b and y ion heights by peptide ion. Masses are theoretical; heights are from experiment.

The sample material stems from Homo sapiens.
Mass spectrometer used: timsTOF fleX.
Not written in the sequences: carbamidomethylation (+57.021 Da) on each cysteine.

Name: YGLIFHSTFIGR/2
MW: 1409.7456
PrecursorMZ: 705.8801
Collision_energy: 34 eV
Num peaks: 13
232.140 71 y2
334.176 44 b3
447.260 48 b4
492.293 94 y4
593.341 19 y5
594.329 52 b5
680.373 75 y6
731.388 48 b6
817.432 79 y7
818.420 21 b7
919.467 10 b8
964.500 19 y8
1077.584 100 y9

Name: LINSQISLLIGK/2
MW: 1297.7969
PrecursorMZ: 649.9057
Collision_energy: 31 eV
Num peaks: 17
317.218 51 y3
341.218 76 b3
428.250 60 b4
430.302 100 y4
543.386 37 y5
556.309 80 b5
630.419 75 y6
669.393 55 b6
743.503 70 y7
756.425 53 b7
869.509 38 b8
871.561 46 y8
958.593 79 y9
982.593 57 b9
1072.636 25 y10
1095.677 52 b10
1185.720 12 y11

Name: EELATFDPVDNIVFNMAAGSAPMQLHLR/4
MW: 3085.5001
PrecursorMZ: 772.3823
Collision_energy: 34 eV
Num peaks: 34
259.092 21 b2
372.177 63 b3
425.262 20 y3
443.214 20 b4
447.753 25 y7(2+)
483.271 32 y8(2+)
538.346 31 y4
544.261 27 b5
555.298 35 y10(2+)
590.816 44 y11(2+)
626.335 100 y12(2+)
691.330 38 b6
691.855 36 y13(2+)
748.877 40 y14(2+)
797.445 30 y6
806.357 36 b7
822.411 58 y15(2+)
871.945 61 y16(2+)
894.498 37 y7
903.409 34 b8
965.535 40 y8
985.509 24 y18(2+)
1002.478 43 b9
1043.022 22 y19(2+)
1052.567 20 y9
1109.588 31 y10
1117.505 22 b10
1141.083 32 y21(2+)
1180.625 23 y11
1198.596 64 y22(2+)
1231.548 31 b11
1251.663 30 y12
1344.632 30 b12
1382.703 12 y13

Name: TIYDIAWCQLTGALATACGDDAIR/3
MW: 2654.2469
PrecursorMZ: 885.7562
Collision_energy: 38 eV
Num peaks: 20
474.267 62 y4
493.229 60 b4
589.294 55 y5
606.313 82 b5
646.315 90 y6
677.350 77 b6
806.346 82 y7
863.430 38 b7
877.383 94 y8
978.431 63 y9
989.959 57 y18(2+)
1049.468 70 y10
1082.020 100 y20(2+)
1162.552 60 y11
1233.589 28 y12
1264.603 69 b10
1290.611 79 y13
1391.658 92 y14
1493.709 52 b13
1606.793 67 b14

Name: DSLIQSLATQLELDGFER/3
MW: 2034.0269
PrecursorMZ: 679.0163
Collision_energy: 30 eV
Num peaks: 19
316.150 61 b3
429.234 69 b4
489.748 46 y8(2+)
508.251 37 y4
557.293 93 b5
623.278 82 y5
639.820 73 y11(2+)
644.325 21 b6
736.362 47 y6
757.409 38 b7
828.446 40 b8
860.449 78 y15(2+)
865.405 100 y7
978.489 65 y8
1057.552 39 b10
1106.548 50 y9
1170.636 16 b11
1207.595 27 y10
1278.632 7 y11

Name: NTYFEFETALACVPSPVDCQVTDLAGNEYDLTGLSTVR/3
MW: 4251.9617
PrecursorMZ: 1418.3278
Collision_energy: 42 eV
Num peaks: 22
379.161 41 b3
462.267 36 y4
632.373 41 y6
655.272 60 b5
733.420 72 y7
802.341 90 b6
912.952 69 y17(2+)
1026.516 71 y19(2+)
1103.468 21 b9
1124.595 53 y10
1216.552 79 b10
1262.105 70 y23(2+)
1287.589 47 b11
1305.621 59 y24(2+)
1354.148 66 y25(2+)
1403.682 75 y26(2+)
1424.702 22 y13
1447.620 37 b12
1483.697 100 y27(2+)
1519.216 39 y28(2+)
1546.688 53 b13
1643.741 41 b14

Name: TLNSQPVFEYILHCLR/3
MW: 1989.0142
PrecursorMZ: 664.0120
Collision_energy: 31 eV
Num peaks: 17
215.139 61 b2
416.214 73 b4
448.234 54 y3
552.287 19 y8(2+)
585.293 30 y4
675.355 100 y10(2+)
698.377 81 y5
723.882 75 y11(2+)
771.901 82 b13(2+)
811.461 78 y6
831.427 57 y13(2+)
887.462 85 b8
888.448 68 y14(2+)
908.459 45 b15(2+)
944.991 39 y15(2+)
974.524 50 y7
1250.635 30 y9

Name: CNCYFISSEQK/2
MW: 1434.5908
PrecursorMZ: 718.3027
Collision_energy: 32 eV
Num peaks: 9
435.112 100 b3
578.278 89 y5
598.175 92 b4
691.362 73 y6
838.430 31 y7
1001.494 89 y8
1161.434 31 b9
1161.525 36 y9
1275.567 74 y10

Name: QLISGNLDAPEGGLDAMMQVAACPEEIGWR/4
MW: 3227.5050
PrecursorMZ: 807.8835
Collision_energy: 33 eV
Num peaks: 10
418.220 44 y3
443.725 100 y7(2+)
594.777 58 y10(2+)
613.330 32 b6
886.442 17 y7
912.479 56 b9
1046.472 43 y8
1117.510 16 y9
1159.024 23 y21(2+)
1682.805 28 b17

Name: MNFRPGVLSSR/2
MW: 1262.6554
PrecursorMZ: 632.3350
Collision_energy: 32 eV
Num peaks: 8
549.260 100 b4
561.336 60 y5
618.357 72 y6
703.334 33 b6
715.410 77 y7
802.403 51 b7
1002.519 53 b9
1089.551 58 b10

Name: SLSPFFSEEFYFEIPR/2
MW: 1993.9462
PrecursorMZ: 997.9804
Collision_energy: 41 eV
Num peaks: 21
201.123 66 b2
272.172 34 y2
288.155 48 b3
385.208 44 b4
385.256 100 y3
514.298 6 y4
532.277 64 b5
661.367 54 y5
679.345 57 b6
766.377 35 b7
824.430 64 y6
895.420 32 b8
971.499 34 y7
1100.541 8 y8
1171.531 8 b10
1229.584 32 y9
1316.616 32 y10
1334.594 40 b11
1463.684 14 y11
1610.705 32 b13
1610.753 7 y12

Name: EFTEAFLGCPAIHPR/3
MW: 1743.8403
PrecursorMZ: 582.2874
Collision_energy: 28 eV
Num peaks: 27
272.172 11 y2
277.118 17 b2
345.706 20 y6(2+)
378.166 14 b3
409.231 22 y3
425.721 29 y7(2+)
454.232 8 y8(2+)
507.209 6 b4
510.774 26 y9(2+)
522.315 20 y4
578.246 17 b5
584.308 41 y10(2+)
593.352 13 y5
619.827 54 y11(2+)
684.348 28 y12(2+)
690.405 100 y6
725.314 15 b6
734.872 25 y13(2+)
808.406 12 y14(2+)
838.398 7 b7
850.435 15 y7
895.420 12 b8
907.457 58 y8
1020.541 16 y9
1055.450 5 b9
1167.609 5 y10
1238.646 6 y11

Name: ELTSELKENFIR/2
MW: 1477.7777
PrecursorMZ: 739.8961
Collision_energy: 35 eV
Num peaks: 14
288.203 69 y2
344.182 100 b3
431.214 59 b4
549.314 74 y4
560.256 64 b5
673.340 56 b6
678.357 47 y5
806.452 73 y6
919.536 90 y7
930.478 100 b8
1048.579 44 y8
1135.611 56 y9
1191.589 53 b10
1236.658 59 y10